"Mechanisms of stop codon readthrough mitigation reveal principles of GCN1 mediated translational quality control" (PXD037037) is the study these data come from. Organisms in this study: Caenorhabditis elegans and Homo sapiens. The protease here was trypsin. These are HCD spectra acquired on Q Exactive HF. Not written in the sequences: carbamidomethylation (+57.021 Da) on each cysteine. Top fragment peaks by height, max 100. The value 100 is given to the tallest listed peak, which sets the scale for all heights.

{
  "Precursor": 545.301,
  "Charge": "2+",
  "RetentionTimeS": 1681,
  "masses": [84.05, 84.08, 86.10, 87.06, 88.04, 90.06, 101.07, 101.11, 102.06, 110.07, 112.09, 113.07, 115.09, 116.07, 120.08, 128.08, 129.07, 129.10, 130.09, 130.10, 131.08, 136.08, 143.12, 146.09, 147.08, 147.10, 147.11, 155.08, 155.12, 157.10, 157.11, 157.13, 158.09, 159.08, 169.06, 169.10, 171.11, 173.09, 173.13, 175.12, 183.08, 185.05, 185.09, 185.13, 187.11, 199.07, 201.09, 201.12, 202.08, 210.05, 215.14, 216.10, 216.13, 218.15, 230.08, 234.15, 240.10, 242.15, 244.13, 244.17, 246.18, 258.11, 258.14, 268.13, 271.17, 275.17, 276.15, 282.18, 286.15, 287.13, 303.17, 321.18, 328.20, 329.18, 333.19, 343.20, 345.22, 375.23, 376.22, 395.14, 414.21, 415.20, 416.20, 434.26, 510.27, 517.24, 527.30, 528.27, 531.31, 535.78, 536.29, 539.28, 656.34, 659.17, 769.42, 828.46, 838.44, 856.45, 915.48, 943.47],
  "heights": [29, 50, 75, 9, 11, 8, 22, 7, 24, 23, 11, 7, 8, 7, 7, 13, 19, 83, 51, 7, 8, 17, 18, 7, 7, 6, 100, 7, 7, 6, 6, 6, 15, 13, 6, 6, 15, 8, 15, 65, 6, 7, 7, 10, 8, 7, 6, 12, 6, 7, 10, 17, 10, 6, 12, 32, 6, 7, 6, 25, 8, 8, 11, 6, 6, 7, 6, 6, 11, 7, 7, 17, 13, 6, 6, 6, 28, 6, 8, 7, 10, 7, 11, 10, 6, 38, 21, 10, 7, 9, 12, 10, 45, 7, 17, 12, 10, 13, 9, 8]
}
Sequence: RQEIELSSK
Confidence in the match: 0.99
Elemental formula: C45H80N14O17; Share of listed intensity explained: 46%; Bond coverage: 6 of 8; Species: Caenorhabditis elegans; Order not fixed by the main ion series: R1-E3
Ion assignments: y1 147.11 | y1-H2O 129.10 | L/I immonium 86.10 | y1-NH3 130.09 | K-NH3 immonium 84.08 | b5 656.34 | y2 234.15 | E-H2O immonium 84.05 | E immonium 102.06 | Q immonium 101.07 | b4 527.30 | b6 769.42 | y3 321.18 | b7 856.45 | parent-H2O^2 536.29 | a7 828.46 | R-NH3 immonium 112.09 | b7-H2O 838.44 | y4 434.26 | b3 414.21 | y2-H2O 216.13 | y8-H2O 915.48 | K immonium 101.11 | b4-NH3 510.27